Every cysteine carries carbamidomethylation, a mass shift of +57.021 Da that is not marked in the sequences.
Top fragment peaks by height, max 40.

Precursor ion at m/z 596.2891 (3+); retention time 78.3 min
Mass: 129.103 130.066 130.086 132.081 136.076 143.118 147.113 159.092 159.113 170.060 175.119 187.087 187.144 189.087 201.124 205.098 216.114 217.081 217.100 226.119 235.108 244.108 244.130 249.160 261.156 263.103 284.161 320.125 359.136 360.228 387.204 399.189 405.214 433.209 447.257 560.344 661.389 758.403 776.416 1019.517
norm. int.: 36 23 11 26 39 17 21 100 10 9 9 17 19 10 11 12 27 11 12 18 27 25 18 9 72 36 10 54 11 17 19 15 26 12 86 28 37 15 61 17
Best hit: FDGIFGMGWDTISVNK - 99%
Modifications: none | Bond coverage: 11 of 15 | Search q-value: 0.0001 | Measured neutral mass: 1785.845 Da
Fragment annotation: 147.113: y1 +K; 261.156: y2 +N; 360.228: y3 +V; 447.257: y4 +S; 560.344: y5 +I; 661.389: y6 +T; 776.416: y7 +D; 1019.517: y9 +GW; 263.103: b2 +FD; 320.125: b3 +G; 433.209: b4 +I; 129.103: y1-H2O; 130.086: y1-NH3; 244.130: y2-NH3; 758.403: y7-H2O; 235.108: a2; 405.214: a4; 189.087: internal DT-CO; 201.124: internal IS; 205.098: internal FG; 216.114: internal GW-CO; 217.081: internal DT; 244.108: internal GW; 359.136: internal GWD; 159.092: imm. W

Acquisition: Peptides were produced with trypsin as the protease. The method of fragmentation was HCD.